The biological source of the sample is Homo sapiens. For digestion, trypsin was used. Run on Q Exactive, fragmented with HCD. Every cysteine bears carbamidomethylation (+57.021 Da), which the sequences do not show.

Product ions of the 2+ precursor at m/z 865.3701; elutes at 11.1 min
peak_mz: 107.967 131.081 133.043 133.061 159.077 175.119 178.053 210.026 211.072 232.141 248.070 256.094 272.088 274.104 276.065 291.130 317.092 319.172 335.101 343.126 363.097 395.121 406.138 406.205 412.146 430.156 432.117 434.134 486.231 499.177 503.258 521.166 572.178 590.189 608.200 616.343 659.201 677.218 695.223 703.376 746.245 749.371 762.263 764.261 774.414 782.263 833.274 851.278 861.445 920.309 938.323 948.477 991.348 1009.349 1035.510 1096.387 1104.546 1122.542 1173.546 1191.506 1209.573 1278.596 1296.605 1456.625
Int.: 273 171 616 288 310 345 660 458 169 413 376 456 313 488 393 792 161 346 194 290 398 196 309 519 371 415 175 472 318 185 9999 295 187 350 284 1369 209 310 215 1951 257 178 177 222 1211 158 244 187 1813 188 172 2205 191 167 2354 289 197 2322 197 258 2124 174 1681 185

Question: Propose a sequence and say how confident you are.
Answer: ASDCSSSSSSASLPSSGR
Est. probability: 99%

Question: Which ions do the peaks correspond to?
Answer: 175.119 is y1, 232.141 is y2, 319.172 is y3, 406.205 is y4, 503.258 is y5, 616.343 is y6, 703.376 is y7, 774.414 is y8, 861.445 is y9, 948.477 is y10, 1035.510 is y11, 1122.542 is y12, 1209.573 is y13, 1296.605 is y14, 1456.625 is y15, 159.077 is b2, 274.104 is b3, 434.134 is b4, 521.166 is b5, 608.200 is b6, 782.263 is b8, 486.231 is y5-NH3, 1278.596 is y14-H2O, 256.094 is b3-H2O, 590.189 is b6-H2O, 677.218 is b7-H2O, 764.261 is b8-H2O, 851.278 is b9-H2O, 938.323 is b10-H2O, 1009.349 is b11-H2O, 1096.387 is b12-H2O, 131.081 is a2, 406.138 is a4, 248.070 is int(CS), 276.065 is int(DC), 317.092 is int(CSS-H2O), 335.101 is int(CSS), 363.097 is int(SDC), 133.043 is imm C(cam)

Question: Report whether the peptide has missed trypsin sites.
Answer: No site was missed.